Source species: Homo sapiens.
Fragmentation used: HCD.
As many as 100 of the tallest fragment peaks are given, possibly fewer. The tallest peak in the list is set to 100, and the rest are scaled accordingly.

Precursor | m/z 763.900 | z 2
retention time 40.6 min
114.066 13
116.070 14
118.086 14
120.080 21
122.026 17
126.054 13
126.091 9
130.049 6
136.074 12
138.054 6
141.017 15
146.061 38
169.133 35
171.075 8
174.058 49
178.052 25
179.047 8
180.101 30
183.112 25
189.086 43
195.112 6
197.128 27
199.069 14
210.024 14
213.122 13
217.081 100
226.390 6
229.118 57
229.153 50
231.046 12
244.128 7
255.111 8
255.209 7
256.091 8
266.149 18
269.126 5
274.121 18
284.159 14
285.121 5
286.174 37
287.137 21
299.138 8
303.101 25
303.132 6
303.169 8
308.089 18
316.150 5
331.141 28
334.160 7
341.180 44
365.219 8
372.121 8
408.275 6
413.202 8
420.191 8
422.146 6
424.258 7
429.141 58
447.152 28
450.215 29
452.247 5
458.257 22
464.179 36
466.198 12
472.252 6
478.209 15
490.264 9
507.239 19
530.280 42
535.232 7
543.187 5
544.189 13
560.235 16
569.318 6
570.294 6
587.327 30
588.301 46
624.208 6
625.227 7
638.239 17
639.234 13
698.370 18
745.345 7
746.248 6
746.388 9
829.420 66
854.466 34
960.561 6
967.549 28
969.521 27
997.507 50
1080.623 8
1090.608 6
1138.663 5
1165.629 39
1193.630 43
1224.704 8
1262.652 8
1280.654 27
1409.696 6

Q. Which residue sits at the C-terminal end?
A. V (valine).

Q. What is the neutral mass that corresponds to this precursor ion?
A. That works out to 1525.785 Da: (m/z − 1.00728) × 2.

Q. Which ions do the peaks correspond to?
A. {"118.086": "y(1) +V", "334.160": "y(3) +SE", "530.280": "y(5) +PV", "698.370": "y(7) +PA", "854.466": "y(8) +R", "967.549": "y(9) +L", "1080.623": "y(10) +L", "174.058": "b(1) +[Acetyl]-M", "303.101": "b(2) +E", "447.152": "b(4) +SG", "560.235": "b(5) +L", "829.420": "b(7) +LR", "997.507": "b(9) +PA", "1193.630": "b(11) +PV", "1280.654": "b(12) +S", "1409.696": "b(13) +E", "229.118": "y(2)-H2O", "316.150": "y(3)-H2O", "372.121": "b(3)-H2O", "429.141": "b(4)-H2O", "1262.652": "b(12)-H2O", "146.061": "a(1)", "1165.629": "a(11)", "266.149": "internal PAP", "284.159": "internal PVS", "365.219": "internal PAPV", "413.202": "internal PVSE", "452.247": "internal PAPVS"}

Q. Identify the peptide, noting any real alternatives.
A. [Acetyl]-MESGLLRPAPVSEV
Reliability: firm

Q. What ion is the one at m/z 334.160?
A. mz=334.160; ion=y(3); description=the last 3 residues (SEV), charge 1+